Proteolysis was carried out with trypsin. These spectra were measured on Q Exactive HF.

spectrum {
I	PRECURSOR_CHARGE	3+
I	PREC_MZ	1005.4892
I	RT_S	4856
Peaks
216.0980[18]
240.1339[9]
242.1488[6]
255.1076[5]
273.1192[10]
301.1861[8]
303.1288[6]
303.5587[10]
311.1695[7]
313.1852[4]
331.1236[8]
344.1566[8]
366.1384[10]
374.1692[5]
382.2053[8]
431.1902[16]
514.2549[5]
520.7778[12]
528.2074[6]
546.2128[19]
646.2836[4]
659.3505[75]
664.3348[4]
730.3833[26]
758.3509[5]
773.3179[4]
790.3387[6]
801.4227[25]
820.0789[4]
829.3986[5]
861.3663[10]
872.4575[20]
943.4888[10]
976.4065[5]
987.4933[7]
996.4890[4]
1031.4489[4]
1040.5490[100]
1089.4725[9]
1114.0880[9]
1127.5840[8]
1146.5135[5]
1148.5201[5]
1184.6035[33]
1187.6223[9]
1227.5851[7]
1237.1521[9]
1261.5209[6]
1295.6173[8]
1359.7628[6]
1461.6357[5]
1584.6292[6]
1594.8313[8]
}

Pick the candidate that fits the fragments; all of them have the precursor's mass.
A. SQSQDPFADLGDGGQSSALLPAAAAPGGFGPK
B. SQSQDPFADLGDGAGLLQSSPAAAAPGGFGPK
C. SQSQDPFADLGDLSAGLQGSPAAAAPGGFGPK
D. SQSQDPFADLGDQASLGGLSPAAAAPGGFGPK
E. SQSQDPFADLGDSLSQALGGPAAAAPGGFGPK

C; SQSQDPFADLGDLSAGLQGSPAAAAPGGFGPK. Matching the b and y ions to the spectrum gives 18 for A, 19 for B, 21 for C, 19 for D and 19 for E.

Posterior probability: 0.99
Interpreted peaks: y3 (301.1861); y7 (659.3505); y8 (730.3833); y9 (801.4227); y10 (872.4575); y11 (943.4888); y12 (1040.5490); y12 2+ (520.7778); y13 (1127.5840); y14 (1184.6035); b2 (216.0980); b3 (303.1288); b4 (431.1902); b5 (546.2128); b7 (790.3387); b8 (861.3663); b9 (976.4065); b10 (1089.4725); b11 (1146.5135); b12 (1261.5209); b14 (1461.6357); y15-NH3 (1295.6173); b5-H2O (528.2074); b7-NH3 (773.3179); int. PAA (240.1339); int. LQ (242.1488); int. QGS-H2O (255.1076); int. QGS (273.1192); int. PAAA (311.1695); int. SQD (331.1236); int. QSQ (344.1566); int. PAAAA (382.2053)